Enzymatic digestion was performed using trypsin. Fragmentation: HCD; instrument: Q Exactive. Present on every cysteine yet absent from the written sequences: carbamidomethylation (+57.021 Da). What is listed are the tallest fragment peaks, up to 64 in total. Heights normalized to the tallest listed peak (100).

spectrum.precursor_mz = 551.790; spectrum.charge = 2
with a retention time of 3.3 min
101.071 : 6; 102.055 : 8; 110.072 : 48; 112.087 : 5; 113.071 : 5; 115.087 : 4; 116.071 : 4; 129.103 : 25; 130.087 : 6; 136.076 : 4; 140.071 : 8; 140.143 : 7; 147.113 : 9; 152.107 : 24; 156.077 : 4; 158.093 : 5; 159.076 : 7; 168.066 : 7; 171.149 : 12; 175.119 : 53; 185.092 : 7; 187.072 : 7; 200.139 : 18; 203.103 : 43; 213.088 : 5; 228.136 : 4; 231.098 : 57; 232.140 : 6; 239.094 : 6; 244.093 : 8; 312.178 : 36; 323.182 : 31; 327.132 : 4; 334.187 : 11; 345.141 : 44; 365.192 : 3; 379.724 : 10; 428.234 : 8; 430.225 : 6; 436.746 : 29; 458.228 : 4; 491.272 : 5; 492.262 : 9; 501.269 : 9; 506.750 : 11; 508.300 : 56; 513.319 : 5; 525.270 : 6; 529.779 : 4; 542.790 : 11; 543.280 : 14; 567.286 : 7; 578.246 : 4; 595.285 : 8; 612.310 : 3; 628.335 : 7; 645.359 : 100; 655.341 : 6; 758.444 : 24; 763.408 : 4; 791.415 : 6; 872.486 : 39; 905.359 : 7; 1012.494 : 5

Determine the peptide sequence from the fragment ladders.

The precursor ion at m/z 551.790 carries charge 2+, so its neutral mass is 1101.565 Da.

y-ion series, C-terminus onward, starting at 19.018 (water plus a proton):
y1 175.119: +156.101 = R
y2 312.178: +137.059 = H
y(n) 508.300: +196.122 = possibly P + V (order not shown)
y(n) 645.359: +137.059 = H
y(n) 758.444: +113.085 = L/I
y(n) 872.486: +114.042 = N
Subtract the last y ion from the whole peptide (MH+): 230.09 = possibly E + T (order not shown)

b series, read from the N-terminus, beginning at a proton (1.007):
b2 231.098: +230.091 = possibly E + T, or M + V (order not shown)
b3 345.141: +114.043 = N
b4 458.228: +113.087 = L/I
b5 595.285: +137.057 = H
Gap from the last b ion to MH+ - H2O: 489.28 = residues left unassigned

What the steps support is [230.091 Da]NLH[196.122 Da]HR; they leave the rest open. L is written for L/I.

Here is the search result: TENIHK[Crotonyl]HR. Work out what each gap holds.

230.091: TE, 230.090 by calculation
196.122: K[Crotonyl], 196.121 by calculation
Total: 1101.568 Da calculated, 1101.565 Da from the precursor.

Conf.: almost certain
Explained peaks: {"imm E": 102.06, "imm H": 110.07, "imm R-17": 112.09, "y1-17": 158.09, "y1": 175.12, "internal-NI-28": 200.14, "a2": 203.10, "b2-18": 213.09, "internal-NI": 228.14, "b2": 231.10, "internal-EN": 244.09, "y2": 312.18, "y4^2+": 323.18, "b3-18": 327.13, "internal-HK[Crotonyl]": 334.19, "b3": 345.14, "internal-NIH": 365.19, "y5^2+": 379.72, "y6-17^2+": 428.23, "y6^2+": 436.75, "b4": 458.23, "y3-17": 491.27, "y7-18^2+": 492.26, "y7^2+": 501.27, "y3": 508.30, "p-18^2+": 542.79, "p-17^2+": 543.28, "a5": 567.29, "b5": 595.29, "y4-17": 628.34, "y4": 645.36, "y5": 758.44, "y6": 872.49}